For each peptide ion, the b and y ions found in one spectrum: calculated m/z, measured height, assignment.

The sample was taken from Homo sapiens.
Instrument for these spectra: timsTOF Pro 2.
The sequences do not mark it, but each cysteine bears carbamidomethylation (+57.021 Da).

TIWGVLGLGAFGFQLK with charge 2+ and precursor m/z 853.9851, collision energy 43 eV
[
pico 215.139 intens. 3750 (b2+)
pico 260.197 intens. 1375 (y2+)
pico 388.255 intens. 5127 (y3+)
pico 458.240 intens. 8501 (b4+)
pico 557.308 intens. 3501 (b5+)
pico 592.345 intens. 1250 (y5+)
pico 810.451 intens. 4751 (y7+)
pico 867.472 intens. 1250 (y8+)
pico 980.556 intens. 4875 (y9+)
pico 1037.578 intens. 6001 (y10+)
pico 1150.662 intens. 5752 (y11+)
pico 1172.646 intens. 1250 (b12+)
pico 1306.752 intens. 10000 (y13+)
]

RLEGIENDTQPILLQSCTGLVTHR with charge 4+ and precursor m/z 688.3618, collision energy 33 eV
[
pico 312.178 intens. 2520 (y2+)
pico 341.703 intens. 2061 (y6++)
pico 349.695 intens. 3054 (b6++)
pico 392.227 intens. 1832 (y7++)
pico 399.235 intens. 4810 (b3+)
pico 406.717 intens. 1680 (b7++)
pico 413.226 intens. 9082 (y3+)
pico 456.257 intens. 2671 (b4+)
pico 464.230 intens. 8018 (b8++)
pico 512.294 intens. 3894 (y4+)
pico 514.754 intens. 4199 (b9++)
pico 515.759 intens. 5342 (y9++)
pico 569.341 intens. 10000 (b5+)
pico 579.788 intens. 1755 (y10++)
pico 625.378 intens. 1603 (y5+)
pico 627.310 intens. 764 (b11++)
pico 636.330 intens. 1755 (y11++)
pico 682.399 intens. 4121 (y6+)
pico 692.872 intens. 7480 (y12++)
pico 698.383 intens. 8242 (b6+)
pico 740.394 intens. 3740 (b13++)
pico 783.447 intens. 3130 (y7+)
pico 797.940 intens. 3130 (y14++)
pico 812.426 intens. 3359 (b7+)
pico 861.970 intens. 4734 (y15++)
pico 927.453 intens. 5420 (b8+)
pico 943.478 intens. 1755 (y8+)
pico 984.496 intens. 2671 (b17++)
pico 1028.501 intens. 4961 (b9+)
pico 1030.510 intens. 3054 (y9+)
pico 1156.559 intens. 2443 (b10+)
pico 1158.568 intens. 1832 (y10+)
pico 1271.652 intens. 4351 (y11+)
pico 1384.737 intens. 2671 (y12+)
pico 1479.780 intens. 2137 (b13+)
]

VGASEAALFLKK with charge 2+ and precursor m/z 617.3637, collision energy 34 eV
[
pico 275.208 intens. 2059 (y2+)
pico 315.166 intens. 4509 (b4+)
pico 388.292 intens. 9116 (y3+)
pico 535.360 intens. 3628 (y4+)
pico 648.444 intens. 2451 (y5+)
pico 699.367 intens. 2451 (b8+)
pico 719.481 intens. 10000 (y6+)
pico 790.519 intens. 6177 (y7+)
pico 846.436 intens. 1078 (b9+)
pico 919.561 intens. 4216 (y8+)
pico 1006.593 intens. 5786 (y9+)
pico 1077.630 intens. 980 (y10+)
pico 1134.652 intens. 5786 (y11+)
]

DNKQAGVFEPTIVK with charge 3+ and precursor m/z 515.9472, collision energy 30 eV
[
pico 246.181 intens. 6387 (y2+)
pico 357.182 intens. 9639 (b7++)
pico 358.172 intens. 1326 (b3+)
pico 359.265 intens. 5181 (y3+)
pico 460.313 intens. 10000 (y4+)
pico 486.231 intens. 3132 (b4+)
pico 557.268 intens. 6265 (b5+)
pico 557.366 intens. 6504 (y5+)
pico 594.288 intens. 8677 (b11++)
pico 614.289 intens. 6265 (b6+)
pico 686.408 intens. 6748 (y6+)
pico 713.358 intens. 1205 (b7+)
pico 833.477 intens. 6265 (y7+)
pico 932.545 intens. 4216 (y8+)
pico 989.567 intens. 3252 (y9+)
]

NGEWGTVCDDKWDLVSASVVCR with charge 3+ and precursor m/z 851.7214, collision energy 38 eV
[
pico 301.114 intens. 8301 (b3+)
pico 487.194 intens. 10000 (b4+)
pico 544.215 intens. 8301 (b5+)
pico 620.318 intens. 6602 (y5+)
pico 778.388 intens. 8301 (y7+)
pico 990.540 intens. 6040 (y9+)
pico 1005.475 intens. 8682 (y17++)
]

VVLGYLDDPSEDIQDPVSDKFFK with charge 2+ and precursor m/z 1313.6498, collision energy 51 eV
[
pico 645.397 intens. 8364 (b6+)
pico 771.404 intens. 7637 (y6+)
pico 967.525 intens. 1818 (y8+)
pico 1210.610 intens. 10000 (y10+)
pico 1303.605 intens. 7271 (b12+)
pico 1659.775 intens. 2181 (b15+)
]

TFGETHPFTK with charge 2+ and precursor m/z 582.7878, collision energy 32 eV
[
pico 248.160 intens. 682 (y2+)
pico 249.123 intens. 4895 (b2+)
pico 306.145 intens. 653 (b3+)
pico 395.229 intens. 1958 (y3+)
pico 435.187 intens. 1068 (b4+)
pico 492.282 intens. 10000 (y4+)
pico 629.341 intens. 2018 (y5+)
pico 673.294 intens. 1603 (b6+)
pico 730.388 intens. 1306 (y6+)
pico 770.347 intens. 297 (b7+)
pico 859.431 intens. 297 (y7+)
pico 916.452 intens. 3352 (y8+)
pico 917.415 intens. 742 (b8+)
pico 1063.521 intens. 1365 (y9+)
]

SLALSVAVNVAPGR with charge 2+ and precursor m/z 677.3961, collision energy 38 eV
[
pico 329.193 intens. 8530 (y3+)
pico 400.230 intens. 7354 (y4+)
pico 613.342 intens. 1617 (y6+)
pico 712.410 intens. 7939 (y7+)
pico 783.447 intens. 6616 (y8+)
pico 882.516 intens. 6470 (y9+)
pico 969.548 intens. 10000 (y10+)
pico 1082.632 intens. 3970 (y11+)
pico 1153.669 intens. 2942 (y12+)
]

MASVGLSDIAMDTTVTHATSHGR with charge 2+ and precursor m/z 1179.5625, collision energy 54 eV
[
pico 290.117 intens. 8545 (b3+)
pico 389.185 intens. 7637 (b4+)
pico 456.231 intens. 3818 (y4+)
pico 559.291 intens. 10000 (b6+)
pico 628.316 intens. 1818 (y6+)
pico 765.375 intens. 6729 (y7+)
pico 866.423 intens. 3818 (y8+)
pico 945.471 intens. 4182 (b10+)
pico 1066.539 intens. 3999 (y10+)
pico 1167.587 intens. 9639 (y11+)
pico 1282.613 intens. 7271 (y12+)
pico 1292.586 intens. 2181 (b13+)
pico 1413.654 intens. 2363 (y13+)
pico 1597.775 intens. 4363 (y15+)
]

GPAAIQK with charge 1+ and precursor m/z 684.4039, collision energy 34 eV
[
pico 275.171 intens. 5591 (y2+)
pico 297.156 intens. 7798 (b4+)
pico 388.255 intens. 9492 (y3+)
pico 410.240 intens. 10000 (b5+)
pico 459.293 intens. 1864 (y4+)
pico 530.330 intens. 8813 (y5+)
pico 538.298 intens. 1694 (b6+)
]

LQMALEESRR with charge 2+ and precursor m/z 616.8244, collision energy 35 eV
[
pico 242.150 intens. 2439 (b2+)
pico 373.190 intens. 5366 (b3+)
pico 444.228 intens. 4634 (b4+)
pico 547.295 intens. 1586 (y4+)
pico 676.337 intens. 10000 (y5+)
pico 789.421 intens. 4023 (y6+)
pico 860.458 intens. 5488 (y7+)
pico 991.499 intens. 2683 (y8+)
pico 1058.530 intens. 1219 (b9+)
pico 1119.557 intens. 3293 (y9+)
]

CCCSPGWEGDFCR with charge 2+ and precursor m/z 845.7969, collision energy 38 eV
[
pico 321.069 intens. 5156 (b2+)
pico 481.099 intens. 3608 (b3+)
pico 482.218 intens. 1134 (y3+)
pico 568.131 intens. 10000 (b4+)
pico 597.245 intens. 2268 (y4+)
pico 654.266 intens. 5464 (y5+)
pico 722.206 intens. 1134 (b6+)
pico 783.309 intens. 2474 (y6+)
pico 969.388 intens. 1340 (y7+)
pico 1123.463 intens. 3401 (y9+)
pico 1210.495 intens. 3506 (y10+)
pico 1356.444 intens. 4226 (b11+)
pico 1370.525 intens. 2474 (y11+)
pico 1516.475 intens. 1443 (b12+)
]

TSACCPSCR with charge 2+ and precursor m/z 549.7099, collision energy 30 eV
[
pico 420.155 intens. 3782 (b4+)
pico 519.234 intens. 10000 (y4+)
pico 679.265 intens. 4612 (y5+)
pico 839.296 intens. 5649 (y6+)
pico 910.333 intens. 2849 (y7+)
pico 997.365 intens. 1917 (y8+)
]

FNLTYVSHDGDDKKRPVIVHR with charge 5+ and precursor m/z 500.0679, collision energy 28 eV
[
pico 206.127 intens. 5151 (y3++)
pico 438.780 intens. 7271 (y7++)
pico 502.827 intens. 6665 (y8++)
pico 524.330 intens. 8486 (y4+)
pico 566.875 intens. 6211 (y9++)
pico 623.399 intens. 10000 (y5+)
pico 624.388 intens. 8335 (y10++)
pico 710.413 intens. 5151 (y12++)
pico 720.452 intens. 8184 (y6+)
pico 767.926 intens. 4092 (y13++)
pico 836.456 intens. 1666 (y14++)
pico 879.972 intens. 3030 (y15++)
pico 1161.603 intens. 1666 (b20++)
]